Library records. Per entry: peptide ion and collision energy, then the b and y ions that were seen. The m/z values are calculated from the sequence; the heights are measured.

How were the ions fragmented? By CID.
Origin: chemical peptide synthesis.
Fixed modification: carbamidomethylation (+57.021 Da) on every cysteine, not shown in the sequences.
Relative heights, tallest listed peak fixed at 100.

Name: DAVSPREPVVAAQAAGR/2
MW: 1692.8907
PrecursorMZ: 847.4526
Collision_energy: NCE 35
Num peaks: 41
286.140 4 b3
303.178 2 y3
372.212 1 y8²⁺
373.172 3 b4
374.215 5 y4
426.714 1 b8²⁺
470.225 1 b5
470.272 1 y10²⁺
476.248 2 b9²⁺
502.273 4 y5
525.783 2 b10²⁺
561.301 8 b11²⁺
573.310 10 y6
596.820 4 b12²⁺
612.844 4 y12²⁺
626.326 12 b6
644.347 25 y7
660.849 2 b13²⁺
661.370 29 y13²⁺
696.367 23 b14²⁺
704.886 21 y14²⁺
743.416 14 y8
754.421 8 y15²⁺
755.368 30 b7
760.397 2 b16²⁺
842.484 2 y9
852.421 1 b8
939.537 100 y10
951.489 11 b9
1050.558 26 b10
1068.580 36 y11
1121.595 12 b11
1192.632 12 b12
1224.681 1 y12
1320.691 9 b13
1321.734 7 y13
1391.728 15 b14
1408.766 1 y14
1462.765 4 b15
1507.834 1 y15
1519.786 9 b16

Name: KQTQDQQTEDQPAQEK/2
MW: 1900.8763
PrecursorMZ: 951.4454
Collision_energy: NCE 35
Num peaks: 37
276.155 1 y2
358.208 1 b3
404.214 1 y3
475.251 4 y4
479.733 1 b8²⁺
486.267 1 b4
523.243 1 y9²⁺
572.304 55 y5
587.273 1 y10²⁺
601.294 28 b5
651.302 1 y11²⁺
700.362 27 y6
714.323 1 b12²⁺
729.353 6 b6
749.842 2 b13²⁺
813.871 4 b14²⁺
815.389 17 y7
823.369 3 y14²⁺
857.411 7 b7
878.393 15 b15²⁺
887.398 10 y15²⁺
944.432 5 y8
958.459 2 b8
1045.480 24 y9
1087.501 14 b9
1173.538 7 y10
1202.528 100 b10
1301.597 27 y11
1330.587 47 b11
1416.624 15 y12
1427.640 1 b12
1498.677 8 b13
1544.682 4 y13
1626.735 8 b14
1645.730 16 y14
1755.778 2 b15
1773.789 1 y15

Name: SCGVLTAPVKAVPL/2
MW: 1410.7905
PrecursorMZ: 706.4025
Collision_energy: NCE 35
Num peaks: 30
229.155 34 y2
248.070 1 b2
305.091 1 b3
328.223 1 y3
362.242 1 y7²⁺
399.260 1 y4
404.160 1 b4
448.284 1 y9²⁺
507.276 1 b10²⁺
517.244 1 b5
527.355 1 y5
542.795 6 b11²⁺
554.360 1 y11²⁺
592.329 17 b12²⁺
618.292 2 b6
626.424 1 y6
640.855 3 b13²⁺
689.329 4 b7
723.476 5 y7
786.381 1 b8
794.513 3 y8
885.450 1 b9
895.561 3 y9
1008.645 3 y10
1013.545 1 b10
1084.582 4 b11
1107.714 1 y11
1164.735 1 y12
1183.650 100 b12
1280.703 1 b13

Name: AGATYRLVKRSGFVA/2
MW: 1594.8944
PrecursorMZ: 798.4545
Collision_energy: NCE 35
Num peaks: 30
301.151 1 b4
336.192 1 y3
367.203 1 b7²⁺
393.213 1 y4
432.259 1 y8²⁺
464.214 4 b5
480.245 1 y5
558.835 12 b10²⁺
566.851 3 y10²⁺
602.352 4 b11²⁺
620.315 12 b6
636.346 11 y6
648.383 4 y11²⁺
698.907 5 y12²⁺
704.396 16 b13²⁺
733.399 11 b7
734.425 9 y13²⁺
753.931 31 b14²⁺
762.936 100 y14²⁺
764.441 18 y7
832.468 22 b8
863.510 11 y8
960.562 13 b9
976.594 26 y9
1116.664 4 b10
1132.695 1 y10
1203.696 1 b11
1260.717 1 b12
1295.758 1 y11
1396.806 1 y12

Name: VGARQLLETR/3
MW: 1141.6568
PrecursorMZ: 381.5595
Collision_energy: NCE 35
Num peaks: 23
157.097 3 b2
175.119 1 y1
192.621 1 b4²⁺
203.108 1 y3²⁺
228.134 1 b3
256.651 1 b5²⁺
259.650 4 y4²⁺
276.167 10 y2
313.193 8 b6²⁺
316.192 1 y5²⁺
369.735 21 b7²⁺
405.209 36 y3
434.256 4 b8²⁺
458.272 2 y7²⁺
484.780 1 b9²⁺
493.791 20 y8²⁺
512.294 2 b5
518.293 16 y4
522.301 100 y9²⁺
625.378 6 b6
631.377 1 y5
738.462 1 b7
759.436 1 y6

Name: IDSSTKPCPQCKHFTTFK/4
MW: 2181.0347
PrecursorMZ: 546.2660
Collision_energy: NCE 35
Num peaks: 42
198.118 1 y3²⁺
229.118 14 b2
260.806 1 y6³⁺
294.181 1 y2
303.504 1 y7³⁺
316.150 1 b3
322.176 1 y5²⁺
365.193 1 b7²⁺
390.706 4 y6²⁺
395.229 1 y3
403.182 1 b4
445.208 1 b8²⁺
454.753 1 y7²⁺
468.220 1 b12³⁺
485.229 9 y11³⁺
493.734 1 b9²⁺
496.277 1 y4
504.230 2 b5
513.906 6 b13³⁺
517.580 7 y12³⁺
534.768 9 y8²⁺
560.278 3 y13³⁺
630.294 1 b16³⁺
632.325 2 b6
643.345 2 y5
647.324 10 y10²⁺
690.324 100 y17³⁺
727.339 1 y11²⁺
729.378 6 b7
780.404 2 y6
839.913 1 y13²⁺
889.408 1 b8
890.437 1 y14²⁺
894.414 1 b15²⁺
908.499 1 y7
933.953 1 y15²⁺
944.938 1 b16²⁺
1018.472 1 b17²⁺
1068.530 1 y8
1114.520 1 b10
1274.550 1 b11
1293.641 1 y10

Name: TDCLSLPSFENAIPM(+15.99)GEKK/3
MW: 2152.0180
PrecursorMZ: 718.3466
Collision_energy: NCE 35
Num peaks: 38
217.082 1 b2
231.140 1 y4²⁺
275.208 1 y2
353.184 3 y6²⁺
377.113 6 b3
404.250 1 y3
409.726 1 y7²⁺
445.244 1 y8²⁺
461.272 1 y4
490.197 5 b4
502.266 1 y9²⁺
577.229 3 b5
608.307 1 y5
640.321 6 y11²⁺
683.837 2 y12²⁺
690.313 9 b6
705.360 9 y6
732.364 52 y13²⁺
787.365 1 b7
788.906 26 y14²⁺
818.444 2 y7
832.422 100 y15²⁺
874.398 1 b8
888.964 43 y16²⁺
889.481 43 y8
968.979 37 y17²⁺
1003.524 2 y9
1021.466 1 b9
1026.492 2 y18²⁺
1132.567 1 y10
1150.509 1 b10
1264.551 1 b11
1279.635 1 y11
1335.589 1 b12
1366.667 1 y12
1448.673 1 b13
1463.720 1 y13
1663.836 1 y15

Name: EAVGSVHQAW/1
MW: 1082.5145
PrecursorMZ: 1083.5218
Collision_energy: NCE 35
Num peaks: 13
357.177 1 b4
404.193 1 y3
444.209 1 b5
541.252 37 y4
543.277 2 b6
640.320 3 y5
680.336 32 b7
727.352 2 y6
784.374 18 y7
808.395 76 b8
879.432 100 b9
883.442 14 y8
954.479 4 y9

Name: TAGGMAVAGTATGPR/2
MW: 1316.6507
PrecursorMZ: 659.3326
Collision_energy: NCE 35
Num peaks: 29
230.114 1 b3
272.172 27 y2
287.135 14 b4
329.193 20 y3
330.177 3 y7²⁺
365.696 1 y8²⁺
415.230 4 y9²⁺
418.175 9 b5
430.241 17 y4
450.749 1 y10²⁺
489.213 17 b6
501.278 16 y5
516.269 2 y11²⁺
573.290 13 y13²⁺
588.281 41 b7
602.326 24 y6
608.809 3 y14²⁺
716.340 10 b9
730.384 100 y8
817.387 9 b10
829.453 58 y9
888.424 9 b11
900.490 38 y10
989.472 13 b12
1031.530 4 y11
1046.494 3 b13
1088.552 3 y12
1143.546 1 b14
1145.573 4 y13